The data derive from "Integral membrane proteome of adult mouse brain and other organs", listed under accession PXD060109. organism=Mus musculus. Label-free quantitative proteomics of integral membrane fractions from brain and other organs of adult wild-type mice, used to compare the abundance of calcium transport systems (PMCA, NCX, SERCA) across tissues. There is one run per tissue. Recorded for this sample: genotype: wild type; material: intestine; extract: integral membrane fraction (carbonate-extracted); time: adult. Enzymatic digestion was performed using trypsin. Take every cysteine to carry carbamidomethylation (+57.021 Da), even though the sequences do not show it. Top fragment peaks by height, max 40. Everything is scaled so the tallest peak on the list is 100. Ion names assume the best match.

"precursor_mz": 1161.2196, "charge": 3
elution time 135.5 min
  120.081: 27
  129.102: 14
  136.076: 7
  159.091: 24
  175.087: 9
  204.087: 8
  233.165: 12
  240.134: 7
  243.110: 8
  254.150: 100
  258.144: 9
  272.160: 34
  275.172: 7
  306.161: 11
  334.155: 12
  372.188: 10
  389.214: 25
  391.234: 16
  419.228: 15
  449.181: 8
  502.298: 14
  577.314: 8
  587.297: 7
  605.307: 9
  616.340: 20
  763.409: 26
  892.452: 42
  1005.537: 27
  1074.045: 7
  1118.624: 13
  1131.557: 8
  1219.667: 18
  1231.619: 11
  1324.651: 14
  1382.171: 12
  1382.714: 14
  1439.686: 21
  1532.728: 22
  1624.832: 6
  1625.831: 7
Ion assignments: [(275.17, "y2"), (389.21, "y3"), (502.30, "y4"), (616.34, "y5"), (763.41, "y6"), (892.45, "y7"), (1005.54, "y8"), (1118.62, "y9"), (1219.67, "y10"), (1624.83, "y13"), (272.16, "b3"), (419.23, "b4"), (605.31, "b5"), (129.10, "y1-H2O"), (258.14, "y2-NH3"), (372.19, "y3-NH3"), (254.15, "b3-H2O"), (587.30, "b5-H2O"), (391.23, "a4"), (577.31, "a5"), (243.11, "int NQ"), (306.16, "int FW-CO"), (334.16, "int FW"), (449.18, "int FWD"), (120.08, "immonium F"), (136.08, "immonium Y"), (159.09, "immonium W"), (1625.83, "y13 isotope")]
Leading candidate: GTLFWDDGESIDTYEKNQYTLIEFNLNQK
How sure: secure, 99%
Modifications: none | Elemental formula: C157H229N37O53 | Monoisotopic mass: 3480.6361 Da | Bond coverage: 13 of 28 | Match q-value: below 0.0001 | Measured neutral mass: 3480.637 Da